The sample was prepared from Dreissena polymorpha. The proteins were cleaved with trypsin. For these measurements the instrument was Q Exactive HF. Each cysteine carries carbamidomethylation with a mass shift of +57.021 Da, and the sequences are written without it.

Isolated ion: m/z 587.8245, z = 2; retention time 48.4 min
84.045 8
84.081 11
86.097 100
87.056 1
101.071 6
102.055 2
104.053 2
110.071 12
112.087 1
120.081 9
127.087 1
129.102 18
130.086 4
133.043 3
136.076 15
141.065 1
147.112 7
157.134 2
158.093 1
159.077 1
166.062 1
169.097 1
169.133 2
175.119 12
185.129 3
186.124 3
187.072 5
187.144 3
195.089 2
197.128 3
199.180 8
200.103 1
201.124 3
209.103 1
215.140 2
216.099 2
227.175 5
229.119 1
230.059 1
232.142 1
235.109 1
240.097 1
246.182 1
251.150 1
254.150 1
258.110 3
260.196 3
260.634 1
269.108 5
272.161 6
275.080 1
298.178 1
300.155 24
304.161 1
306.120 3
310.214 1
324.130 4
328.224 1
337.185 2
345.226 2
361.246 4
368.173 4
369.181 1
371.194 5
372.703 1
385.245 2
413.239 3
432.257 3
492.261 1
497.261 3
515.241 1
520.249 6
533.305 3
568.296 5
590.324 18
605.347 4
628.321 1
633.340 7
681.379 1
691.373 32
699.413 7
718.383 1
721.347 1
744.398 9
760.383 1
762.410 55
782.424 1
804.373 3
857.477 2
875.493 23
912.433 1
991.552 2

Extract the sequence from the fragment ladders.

Precursor (2+) at m/z 587.8245: neutral mass 1173.634 Da.

Start at 19.018 (water plus a proton) and follow the y series from the C-terminus:
y1 175.119: +156.101 = R
y3 345.226: +170.107 = possibly A + V, or G + L/I
y4 432.257: +87.031 = S
y5 533.305: +101.048 = T
y6 590.324: +57.019 = G
y7 691.373: +101.049 = T
y8 762.410: +71.037 = A
y9 875.493: +113.083 = L/I
From the last y ion to the intact peptide (MH+): 299.15 = possibly L/I + W

Reading from the N-terminal end, the b series starts at a proton (1.007):
b? 187.072: +186.065 = possibly W, or A + D, or E + G
b? 300.155: +113.083 = L/I
b? 413.239: +113.084 = L/I

These singly charged ions give only part of the sequence: (186.065 Da)LLATGTS(170.107 Da)R. Read L as L or I.

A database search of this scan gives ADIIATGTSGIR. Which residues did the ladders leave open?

- AD: calculated 186.064, observed 186.065
- GI: calculated 170.106, observed 170.107
Whole peptide: calculated 1173.635 Da, measured 1173.634.

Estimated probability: 0.99
Peaks accounted for:
* 86.097 = imm L/I
* 762.410 = y(8)
* 691.373 = y(7)
* 300.155 = b(3)
* 875.493 = y(9)
* 590.324 = y(6)
* 175.119 = y(1)
* 744.398 = y(8)-H2O
* 199.180 = II-CO internal
* 272.161 = a(3)
* 227.175 = II internal
* 187.072 = b(2)
* 413.239 = b(4)
* 201.124 = DI-CO internal
* 185.129 = IA internal
* 533.305 = y(5)
* 432.257 = y(4)
* 157.134 = IA-CO internal
* 385.245 = a(4)
* 345.226 = y(3)
* 337.185 = y(7)-H2O^2
* 857.477 = y(9)-H2O
* 372.703 = y(8)-H2O^2
* 229.119 = DI internal
* 112.087 = imm R-NH3
* 159.077 = a(2)
* 158.093 = y(1)-NH3